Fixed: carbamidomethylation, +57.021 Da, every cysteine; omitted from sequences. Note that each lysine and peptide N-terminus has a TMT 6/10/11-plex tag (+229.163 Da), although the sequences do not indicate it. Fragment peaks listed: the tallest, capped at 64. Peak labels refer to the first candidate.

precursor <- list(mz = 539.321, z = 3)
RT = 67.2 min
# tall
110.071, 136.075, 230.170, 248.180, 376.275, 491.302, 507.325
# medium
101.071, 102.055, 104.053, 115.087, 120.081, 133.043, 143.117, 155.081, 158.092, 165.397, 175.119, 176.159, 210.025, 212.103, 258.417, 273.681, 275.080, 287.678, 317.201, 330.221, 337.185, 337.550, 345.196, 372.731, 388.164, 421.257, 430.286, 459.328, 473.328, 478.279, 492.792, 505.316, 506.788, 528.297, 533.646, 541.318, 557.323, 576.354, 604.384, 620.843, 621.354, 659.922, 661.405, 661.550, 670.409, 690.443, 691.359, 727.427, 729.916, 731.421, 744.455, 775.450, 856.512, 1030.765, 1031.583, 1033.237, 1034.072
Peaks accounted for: whole tag (230.17) | b3++ (287.68) | b5++ (372.73) | y1+ (376.28) | b6++ (421.26) | a2+ (459.33) | b7++ (478.28) | y2+ (491.30) | b8++ (506.79) | parent-NH3+++ (533.65) | b3-NH3+ (557.32) | y3+ (604.38) | b10++ (620.84) | y4+ (661.41) | b4-NH3+ (670.41) | b5-NH3+ (727.43) | b5+ (744.46) | y5+ (775.45)
Top hit: RTSLGPNGLDK (high)
Formula: C64[13C]8H124N18[15N]2O21 | Theoretical neutral mass: 1614.9459 Da | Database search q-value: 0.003 | Peptide ends: one end was not made by the enzyme

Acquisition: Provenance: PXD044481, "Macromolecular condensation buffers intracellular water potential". The biological material was derived from Mus musculus. Sample details: material: primary lung fibroblasts; tmt channels: control, hypoosmotic, hyperosmotic, low temperature, high temperature (duplicates) mixed in one run. Enzyme: trypsin. The instrument in this experiment was Q Exactive; ions were fragmented by HCD.